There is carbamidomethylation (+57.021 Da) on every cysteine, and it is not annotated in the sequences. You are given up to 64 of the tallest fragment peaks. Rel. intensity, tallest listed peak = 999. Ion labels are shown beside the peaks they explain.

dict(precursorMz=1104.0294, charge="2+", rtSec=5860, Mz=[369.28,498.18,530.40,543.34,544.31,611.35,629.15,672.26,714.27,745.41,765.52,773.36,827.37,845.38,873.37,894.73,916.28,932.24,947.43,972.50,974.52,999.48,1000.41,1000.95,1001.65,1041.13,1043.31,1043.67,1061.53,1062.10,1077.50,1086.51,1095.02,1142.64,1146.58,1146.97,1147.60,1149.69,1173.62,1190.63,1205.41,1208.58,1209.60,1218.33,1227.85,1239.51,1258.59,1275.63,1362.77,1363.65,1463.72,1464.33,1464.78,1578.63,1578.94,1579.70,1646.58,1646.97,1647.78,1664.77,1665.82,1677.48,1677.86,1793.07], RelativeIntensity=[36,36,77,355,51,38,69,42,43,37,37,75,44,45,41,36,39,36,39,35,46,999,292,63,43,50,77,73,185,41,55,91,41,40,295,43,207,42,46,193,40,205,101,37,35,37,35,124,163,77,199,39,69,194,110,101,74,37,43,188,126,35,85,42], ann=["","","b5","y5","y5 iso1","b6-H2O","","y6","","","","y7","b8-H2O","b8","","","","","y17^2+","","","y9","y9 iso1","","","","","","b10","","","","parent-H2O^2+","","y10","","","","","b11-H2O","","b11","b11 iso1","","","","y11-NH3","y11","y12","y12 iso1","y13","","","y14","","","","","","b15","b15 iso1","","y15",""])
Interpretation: LSLTDVDTSEFPETEPGLEK
Conf.: 99%
Modifications: none; Precursor error: -3.9 ppm; Backbone bonds with an ion: 11 of 19; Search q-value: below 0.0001; From protein: PPM-type phosphatase domain-containing protein (AB1Y20_010410, A0AB34IS29); Position in protein: 21-40; Stretches of unproven order: L1-L3, T4-D5, P12-E13, P16-K20

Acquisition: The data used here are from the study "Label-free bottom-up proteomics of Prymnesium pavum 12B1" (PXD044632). Sample species: Prymnesium parvum. Sample details: strain: 12B1; material: lyophilized cell pellet; extract: tryptic peptides (urea/SDS lysate). Peptides were produced with trypsin as the protease. Instrument used: Orbitrap Fusion. Fragmentation used: CID. Fragments were measured at unit resolution, so match them within 0.5 m/z.